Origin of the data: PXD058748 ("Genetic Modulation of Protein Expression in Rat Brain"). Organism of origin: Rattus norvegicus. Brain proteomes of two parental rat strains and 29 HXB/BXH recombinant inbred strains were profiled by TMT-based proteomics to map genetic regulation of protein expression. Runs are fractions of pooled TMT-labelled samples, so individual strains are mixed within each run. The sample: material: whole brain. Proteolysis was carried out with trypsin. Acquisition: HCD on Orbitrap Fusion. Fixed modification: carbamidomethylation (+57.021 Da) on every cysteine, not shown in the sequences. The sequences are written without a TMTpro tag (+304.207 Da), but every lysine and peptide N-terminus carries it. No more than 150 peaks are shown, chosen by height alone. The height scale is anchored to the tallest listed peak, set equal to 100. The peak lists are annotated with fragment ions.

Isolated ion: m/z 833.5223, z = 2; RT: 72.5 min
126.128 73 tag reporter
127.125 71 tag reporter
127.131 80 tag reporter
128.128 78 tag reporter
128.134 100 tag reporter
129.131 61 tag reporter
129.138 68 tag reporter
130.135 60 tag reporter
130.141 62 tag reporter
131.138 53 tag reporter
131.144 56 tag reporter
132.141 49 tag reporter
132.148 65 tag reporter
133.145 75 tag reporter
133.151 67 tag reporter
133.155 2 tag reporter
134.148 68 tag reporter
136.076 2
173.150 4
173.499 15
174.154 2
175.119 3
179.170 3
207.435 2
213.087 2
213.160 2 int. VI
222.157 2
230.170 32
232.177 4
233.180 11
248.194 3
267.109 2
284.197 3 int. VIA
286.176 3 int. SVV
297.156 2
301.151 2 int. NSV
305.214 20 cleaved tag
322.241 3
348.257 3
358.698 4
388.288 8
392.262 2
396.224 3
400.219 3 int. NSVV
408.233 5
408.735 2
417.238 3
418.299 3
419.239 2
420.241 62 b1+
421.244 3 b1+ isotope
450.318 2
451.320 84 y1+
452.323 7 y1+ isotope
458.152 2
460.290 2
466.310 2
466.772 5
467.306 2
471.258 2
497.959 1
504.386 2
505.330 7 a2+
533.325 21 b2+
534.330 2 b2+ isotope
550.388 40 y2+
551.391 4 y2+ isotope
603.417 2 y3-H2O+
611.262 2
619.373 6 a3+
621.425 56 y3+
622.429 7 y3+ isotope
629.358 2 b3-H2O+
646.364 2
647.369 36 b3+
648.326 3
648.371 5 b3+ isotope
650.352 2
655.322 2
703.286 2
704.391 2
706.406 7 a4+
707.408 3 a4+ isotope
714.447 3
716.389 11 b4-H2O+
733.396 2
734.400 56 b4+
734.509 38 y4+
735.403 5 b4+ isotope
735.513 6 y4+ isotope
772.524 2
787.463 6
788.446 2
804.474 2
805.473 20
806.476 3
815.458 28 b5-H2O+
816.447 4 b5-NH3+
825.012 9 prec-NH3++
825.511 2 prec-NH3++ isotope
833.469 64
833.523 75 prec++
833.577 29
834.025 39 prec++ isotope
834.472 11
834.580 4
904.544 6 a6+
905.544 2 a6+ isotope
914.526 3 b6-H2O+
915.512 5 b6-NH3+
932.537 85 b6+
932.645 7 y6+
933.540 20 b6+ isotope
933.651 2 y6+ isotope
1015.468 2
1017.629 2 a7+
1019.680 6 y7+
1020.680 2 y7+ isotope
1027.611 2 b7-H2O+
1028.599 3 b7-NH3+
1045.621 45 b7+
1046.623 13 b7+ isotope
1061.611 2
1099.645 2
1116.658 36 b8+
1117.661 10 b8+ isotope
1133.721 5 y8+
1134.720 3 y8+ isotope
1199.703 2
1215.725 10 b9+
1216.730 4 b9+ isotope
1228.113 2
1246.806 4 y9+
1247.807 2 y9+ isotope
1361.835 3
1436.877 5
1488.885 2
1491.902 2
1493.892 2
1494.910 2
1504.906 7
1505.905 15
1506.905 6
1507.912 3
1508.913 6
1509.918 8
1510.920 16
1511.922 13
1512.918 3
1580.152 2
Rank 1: DLNSVVIAVK (99%)
Mods: only the fixed ones
Theoretical neutral mass: 1665.0322 Da
Explained intensity: 83%
Cleavages seen: 8 of 9
Taxon: Rattus norvegicus
Neutral mass: 1665.030 Da